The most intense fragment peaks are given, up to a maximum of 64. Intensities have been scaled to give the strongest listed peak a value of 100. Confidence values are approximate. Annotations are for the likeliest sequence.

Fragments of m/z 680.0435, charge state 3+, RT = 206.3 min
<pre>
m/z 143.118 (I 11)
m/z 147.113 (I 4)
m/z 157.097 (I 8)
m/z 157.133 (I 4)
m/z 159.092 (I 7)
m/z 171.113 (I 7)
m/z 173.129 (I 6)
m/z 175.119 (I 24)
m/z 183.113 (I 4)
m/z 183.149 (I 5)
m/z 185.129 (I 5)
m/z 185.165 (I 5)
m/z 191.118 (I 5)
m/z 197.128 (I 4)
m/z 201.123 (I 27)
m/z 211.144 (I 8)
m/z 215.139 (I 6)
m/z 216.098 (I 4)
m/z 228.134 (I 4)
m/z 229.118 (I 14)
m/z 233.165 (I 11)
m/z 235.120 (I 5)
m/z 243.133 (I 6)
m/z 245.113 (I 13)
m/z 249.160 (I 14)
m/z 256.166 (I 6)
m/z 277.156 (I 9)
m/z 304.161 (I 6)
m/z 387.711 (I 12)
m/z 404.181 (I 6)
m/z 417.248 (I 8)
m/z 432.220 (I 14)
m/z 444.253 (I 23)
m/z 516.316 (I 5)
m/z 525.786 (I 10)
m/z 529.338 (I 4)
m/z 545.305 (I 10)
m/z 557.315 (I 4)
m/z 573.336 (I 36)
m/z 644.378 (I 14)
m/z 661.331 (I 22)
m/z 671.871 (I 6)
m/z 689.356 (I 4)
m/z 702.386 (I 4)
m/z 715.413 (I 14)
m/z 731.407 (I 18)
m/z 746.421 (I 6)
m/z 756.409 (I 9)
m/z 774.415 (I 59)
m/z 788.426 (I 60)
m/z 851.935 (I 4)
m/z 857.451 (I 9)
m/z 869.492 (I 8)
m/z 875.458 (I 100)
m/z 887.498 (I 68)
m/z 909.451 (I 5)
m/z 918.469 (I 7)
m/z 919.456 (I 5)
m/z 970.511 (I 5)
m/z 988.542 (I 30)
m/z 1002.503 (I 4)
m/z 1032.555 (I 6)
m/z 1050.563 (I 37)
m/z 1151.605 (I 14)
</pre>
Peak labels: {"175.119": "y1 +R", "304.161": "y2 +E", "417.248": "y3 +L", "516.316": "y4 +V", "573.336": "y5 +G", "644.378": "y6 +A", "731.407": "y7 +S", "788.426": "y8 +G", "875.458": "y9 +S", "988.542": "y10 +I", "1151.605": "y11 +Y", "235.120": "b2 +HP", "661.331": "b6", "774.415": "b7 +I", "387.711": "b7²⁺", "887.498": "b8 +L", "444.253": "b8²⁺", "1050.563": "b9 +Y", "525.786": "b9²⁺", "857.451": "y9-H2O", "756.409": "b7-H2O", "869.492": "b8-H2O", "1032.555": "b9-H2O", "746.421": "a7", "157.097": "int(GV)", "173.129": "int(IS-CO)", "183.113": "int(IS-H2O)", "183.149": "int(PL-CO)", "201.123": "int(IS)", "211.144": "int(PL)", "215.139": "int(LE-CO)", "216.098": "int(GSA)", "228.134": "int(AGV)", "243.133": "int(LE)", "249.160": "int(LY-CO)", "277.156": "int(LY)"}
Top hit: HPDTPLILYISGSAGVLER (highly likely, 90%)
Modifications: none | Elemental formula: C92H148N24O28 | Monoisotopic mass: 2037.0895 Da | Bonds covered: 14 of 18 | Precursor neutral mass: 2037.109 Da | Cleavage: one end was not made by the enzyme

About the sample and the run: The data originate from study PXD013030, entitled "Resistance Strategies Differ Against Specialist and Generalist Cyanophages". The sample: organism: Synechococcus; treatment: cyanophage infection. The digest was prepared with trypsin. Fragmentation: HCD; instrument: Q Exactive.